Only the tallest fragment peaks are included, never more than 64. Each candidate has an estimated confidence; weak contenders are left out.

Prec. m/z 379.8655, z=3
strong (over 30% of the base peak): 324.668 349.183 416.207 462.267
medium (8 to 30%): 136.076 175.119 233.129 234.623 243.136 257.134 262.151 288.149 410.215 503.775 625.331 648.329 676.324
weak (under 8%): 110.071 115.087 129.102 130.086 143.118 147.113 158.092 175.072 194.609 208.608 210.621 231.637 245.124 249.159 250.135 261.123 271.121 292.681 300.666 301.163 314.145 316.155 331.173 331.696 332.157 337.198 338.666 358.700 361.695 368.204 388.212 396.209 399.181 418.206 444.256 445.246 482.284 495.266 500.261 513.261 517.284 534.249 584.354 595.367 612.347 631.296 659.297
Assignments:
136.08 → immonium Y
158.09 → y1-NH3
175.07 → int. SS
175.12 → y1
208.61 → b3^2
231.64 → y4^2
233.13 → int. PY-CO
245.12 → y2-NH3
257.13 → b4^2
261.12 → int. PY
262.15 → y2
271.12 → b2-NH3
288.15 → b2
331.17 → y3-H2O
332.16 → y3-NH3
338.67 → b5^2
349.18 → y3
361.70 → y6^2
388.21 → a3
399.18 → b3-NH3
416.21 → b3
444.26 → y4-H2O
462.27 → y4
495.27 → y8-NH3^2
503.78 → y8^2
513.26 → b4
625.33 → y5
648.33 → a5
659.30 → b5-NH3
676.32 → b5
Assignment: MRQPYLSSR - almost certain
PTMs: none | Theoretical neutral mass: 1136.5761 Da | Precursor error: -1.2 ppm | Explained intensity: 73% | Bond coverage: 8 of 8 | Order taken from the database: none

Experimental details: The sample: run type: standard. Dissociation method: HCD. Source: synthetic peptides.